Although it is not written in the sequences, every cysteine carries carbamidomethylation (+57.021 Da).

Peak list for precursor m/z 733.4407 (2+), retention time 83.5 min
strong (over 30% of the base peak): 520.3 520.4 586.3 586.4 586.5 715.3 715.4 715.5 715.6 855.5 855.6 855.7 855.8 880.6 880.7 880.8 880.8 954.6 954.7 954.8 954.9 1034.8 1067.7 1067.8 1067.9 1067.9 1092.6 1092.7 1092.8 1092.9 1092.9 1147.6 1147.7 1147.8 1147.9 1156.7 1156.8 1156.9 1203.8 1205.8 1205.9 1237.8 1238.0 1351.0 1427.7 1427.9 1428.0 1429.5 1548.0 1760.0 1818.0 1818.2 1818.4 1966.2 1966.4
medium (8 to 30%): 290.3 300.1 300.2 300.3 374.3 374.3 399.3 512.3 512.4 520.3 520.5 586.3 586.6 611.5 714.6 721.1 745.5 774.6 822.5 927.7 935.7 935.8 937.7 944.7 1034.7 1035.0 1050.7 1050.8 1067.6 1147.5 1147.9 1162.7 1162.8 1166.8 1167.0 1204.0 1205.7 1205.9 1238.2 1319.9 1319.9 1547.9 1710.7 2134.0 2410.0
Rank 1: DIAVLVLRPDINK - 90%
Elemental formula: C66H116N18O19
Calculated monoisotopic mass: 1464.8664 Da
Source protein: Uncharacterized protein (TS59_0268, A0AAE2EIS4)
Position in protein: 26-38
Neutral mass: 1464.867 Da
Order not shown by the fragments: L7-R8, P9-D10
Identified fragments: 300.2 is b3, 374.3 is y3, 399.3 is b4, 512.4 is b5, 586.4 is y5, 611.5 is b6, 855.7 is y7, 880.7 is b8, 937.7 is y8-NH3, 954.7 is y8, 1050.7 is y9-NH3, 1067.9 is y9, 1092.8 is b10, 1167.0 is y10, 1205.9 is b11, 1238.0 is y11, 1319.9 is b12, 1351.0 is y12

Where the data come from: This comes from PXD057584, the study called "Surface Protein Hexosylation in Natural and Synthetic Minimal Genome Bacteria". Species listed for the study: Mycoplasmoides genitalium G37 and Mycoplasma mycoides subsp. capri str. GM12. The study tests whether the surface protein hexosylation system, which uses hexoses cleaved from exogenous oligosaccharides, is conserved in minimal-genome mycoplasmas, including the synthetic minimal bacterium JCVI-Syn3A. Membrane-enriched proteins were digested and analysed by LC-MS/MS to find hexosylated peptides and sites. Recorded for this sample: strain: JCVI-Syn3A; material: membrane-enriched cell fraction; genotype: synthetic minimal genome; medium: SP4 medium with 3 mg/mL maltose; time: stationary phase; extract: trypsin/Lys-C digest, C18 cleanup. Enzyme used for proteolysis: trypsin. The experiment used LTQ Orbitrap Velos Pro as its mass spectrometer. The fragment scans are low resolution (about ±0.5 m/z).